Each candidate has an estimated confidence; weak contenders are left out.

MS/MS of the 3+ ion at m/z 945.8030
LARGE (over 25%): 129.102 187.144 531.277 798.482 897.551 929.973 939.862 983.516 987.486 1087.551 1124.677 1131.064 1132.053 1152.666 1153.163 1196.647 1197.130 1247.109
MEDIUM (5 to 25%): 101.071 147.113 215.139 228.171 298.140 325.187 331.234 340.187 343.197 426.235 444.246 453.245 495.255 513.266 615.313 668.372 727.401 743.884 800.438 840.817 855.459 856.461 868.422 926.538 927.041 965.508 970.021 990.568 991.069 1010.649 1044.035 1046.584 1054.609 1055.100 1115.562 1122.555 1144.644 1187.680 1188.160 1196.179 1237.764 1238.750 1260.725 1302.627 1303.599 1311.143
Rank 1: TLQTMSSIDQMLNRNEQANMLLQR
ID confidence: high, 90%
Formula: C115H199N37O40S3 | Calculated mass: 2834.3837 Da | Precursor mass error: +1.2 ppm | Matched intensity: 29% | Cleavages seen: 10 of 23 | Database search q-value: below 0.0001 | Species: Akkermansia muciniphila
Fragment ions: 101.071 immonium Q; 187.144 a(2); 215.139 b(2); 325.187 b(3)-18; 343.197 b(3); 426.235 b(4)-18; 444.246 b(4); 743.884 y(12)^2; 800.438 y(13)^2; 929.973 y(15)^2; 987.486 y(16)^2; 1044.035 y(17)^2; 1087.551 y(18)^2; 1122.555 y(19)-17^2; 1131.064 y(19)^2; 1247.109 y(21)^2; 1302.627 y(22)-17^2; 1311.143 y(22)^2
Probably co-isolated: ESVKSPVQGAPLEFQLNLVPVRDALK (3+, m/z 945.53): 147.113 y(1); 331.234 y(3); 531.277 b(5); 727.401 b(7); 798.482 y(7); 855.459 b(8); 897.551 y(8); 983.516 b(10); 1124.677 y(10); 1237.764 y(11)

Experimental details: The specimen is from Akkermansia muciniphila ATCC BAA-835. The sample: strain: MucT (ATCC BAA-835); material: cells; medium: basal medium; treatment: vehicle control; time: 21 h. Protein cleavage by trypsin. Measured on Orbitrap Exploris 480 (HCD).